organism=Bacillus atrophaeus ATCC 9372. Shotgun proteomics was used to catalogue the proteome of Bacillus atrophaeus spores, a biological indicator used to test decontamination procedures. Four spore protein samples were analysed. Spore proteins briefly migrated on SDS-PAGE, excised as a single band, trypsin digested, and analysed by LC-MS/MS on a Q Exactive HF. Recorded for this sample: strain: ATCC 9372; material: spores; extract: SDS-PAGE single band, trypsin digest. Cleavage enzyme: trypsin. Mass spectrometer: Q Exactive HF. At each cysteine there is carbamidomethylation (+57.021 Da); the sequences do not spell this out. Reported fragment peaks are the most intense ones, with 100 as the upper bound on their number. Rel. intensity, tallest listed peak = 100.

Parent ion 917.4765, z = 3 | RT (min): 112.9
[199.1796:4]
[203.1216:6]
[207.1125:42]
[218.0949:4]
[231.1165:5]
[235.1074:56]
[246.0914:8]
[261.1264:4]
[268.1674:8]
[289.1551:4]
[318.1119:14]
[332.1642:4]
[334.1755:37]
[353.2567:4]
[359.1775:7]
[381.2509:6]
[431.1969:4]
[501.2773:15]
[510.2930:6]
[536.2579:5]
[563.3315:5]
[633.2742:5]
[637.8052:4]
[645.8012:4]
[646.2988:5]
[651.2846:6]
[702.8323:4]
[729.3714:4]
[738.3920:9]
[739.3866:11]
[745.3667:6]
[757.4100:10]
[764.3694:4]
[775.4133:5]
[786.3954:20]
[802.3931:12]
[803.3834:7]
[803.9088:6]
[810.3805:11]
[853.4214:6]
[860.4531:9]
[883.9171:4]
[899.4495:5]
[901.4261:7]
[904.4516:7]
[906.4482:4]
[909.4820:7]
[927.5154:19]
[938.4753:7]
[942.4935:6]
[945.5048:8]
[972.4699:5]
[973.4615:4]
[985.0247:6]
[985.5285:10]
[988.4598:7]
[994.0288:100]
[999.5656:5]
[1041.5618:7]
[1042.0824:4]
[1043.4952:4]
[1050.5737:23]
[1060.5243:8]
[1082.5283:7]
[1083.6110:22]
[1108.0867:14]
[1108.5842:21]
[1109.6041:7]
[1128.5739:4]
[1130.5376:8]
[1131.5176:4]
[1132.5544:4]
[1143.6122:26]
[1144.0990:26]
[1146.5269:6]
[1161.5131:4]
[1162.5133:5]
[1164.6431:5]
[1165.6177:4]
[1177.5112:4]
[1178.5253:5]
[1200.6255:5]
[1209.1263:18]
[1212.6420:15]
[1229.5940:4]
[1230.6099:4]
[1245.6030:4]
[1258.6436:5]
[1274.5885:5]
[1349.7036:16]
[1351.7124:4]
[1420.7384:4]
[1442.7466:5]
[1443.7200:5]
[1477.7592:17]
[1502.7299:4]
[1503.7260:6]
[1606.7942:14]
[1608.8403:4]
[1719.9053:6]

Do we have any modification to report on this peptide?
Modifications to report: none.

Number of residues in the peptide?
The peptide has 26 residues.

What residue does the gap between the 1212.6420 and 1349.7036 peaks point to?
The spacing of 137.0616 matches histidine (H), whose residue mass is 137.0589.

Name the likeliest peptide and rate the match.
- SFVMADLPGLIEGAHEGVGLGHQFLR (99%)

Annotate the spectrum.
203.1216: internal VM-CO | 207.1125: a2 | 231.1165: internal VM | 235.1074: b2 | 268.1674: internal LPG | 318.1119: internal MAD | 334.1755: b3 | 381.2509: internal LPGL | 431.1969: internal MADL | 510.2930: internal PGLIE | 536.2579: b5 | 563.3315: y4 | 633.2742: b6-H2O | 651.2846: b6 | 739.3866: y14(2+) | 757.4100: y6 | 764.3694: b7 | 803.9088: y15(2+) | 860.4531: y16(2+) | 927.5154: y8 | 945.5048: y18(2+) | 985.0247: y19-H2O(2+) | 985.5285: y19-NH3(2+) | 994.0288: y19(2+) | 1041.5618: y20-H2O(2+) | 1050.5737: y20(2+) | 1083.6110: y10 | 1108.0867: y21(2+) | 1108.5842: y21(2+) M+1 | 1143.6122: y22(2+) | 1200.6255: y23-NH3(2+) | 1209.1263: y23(2+) | 1212.6420: y11 | 1258.6436: y24(2+) | 1349.7036: y12 | 1420.7384: y13 | 1477.7592: y14 | 1606.7942: y15 | 1719.9053: y16